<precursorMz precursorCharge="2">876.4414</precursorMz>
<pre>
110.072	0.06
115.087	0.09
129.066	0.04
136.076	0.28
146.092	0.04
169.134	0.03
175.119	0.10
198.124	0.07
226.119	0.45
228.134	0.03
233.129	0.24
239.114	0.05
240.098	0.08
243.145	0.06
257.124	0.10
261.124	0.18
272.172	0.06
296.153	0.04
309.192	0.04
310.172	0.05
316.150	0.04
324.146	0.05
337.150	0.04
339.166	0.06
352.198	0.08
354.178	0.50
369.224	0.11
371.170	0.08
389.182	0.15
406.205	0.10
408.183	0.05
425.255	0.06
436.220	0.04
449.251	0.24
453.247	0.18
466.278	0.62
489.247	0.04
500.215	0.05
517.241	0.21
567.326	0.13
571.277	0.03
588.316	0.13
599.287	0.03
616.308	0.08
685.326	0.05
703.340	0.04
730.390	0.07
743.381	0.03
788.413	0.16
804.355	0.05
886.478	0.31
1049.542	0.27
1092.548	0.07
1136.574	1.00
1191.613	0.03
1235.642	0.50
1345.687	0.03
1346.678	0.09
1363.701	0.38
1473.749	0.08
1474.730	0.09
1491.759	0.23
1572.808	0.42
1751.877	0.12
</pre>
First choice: YPQQVSYVGYTPPPR, near certain, 99%
Explained intensity: 80%; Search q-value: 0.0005; From protein: Constitutive coactivator of PPAR-gamma-like protein 1 isoform X11 (LOC118262160, A0A9R0E2I7); Residues: 793-807; Residues the ladder does not order: Y1-P2, V8-G9
Fragment matches:
Y immonium	136.076
y1	175.119
int(PQ-CO)	198.124
int(PQ)	226.119
int(QV)	228.134
a2	233.129
int(QQ)	257.124
b2	261.124
y2	272.172
y3-NH3	352.198
int(PQQ)	354.178
y3	369.224
b3-H2O	371.170
b3	389.182
y4-NH3	449.251
int(PQQV)	453.247
y4	466.278
a4	489.247
b4-NH3	500.215
b4	517.241
y5	567.326
a5	588.316
b5-NH3	599.287
b5	616.308
b6-H2O	685.326
b6	703.340
y6	730.390
y8	886.478
y9	1049.542
y10	1136.574
y11	1235.642
y12-H2O	1345.687
y12-NH3	1346.678
y12	1363.701
y13-H2O	1473.749
y13-NH3	1474.730
y13	1491.759
precursor	1751.877

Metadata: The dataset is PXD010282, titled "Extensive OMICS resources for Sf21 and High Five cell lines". Species listed for the study: Spodoptera frugiperda and Trichoplusia ni. The protease here was trypsin. These are deconvoluted peaks, so an ion of higher charge, the precursor included, can appear at its 1+ m/z.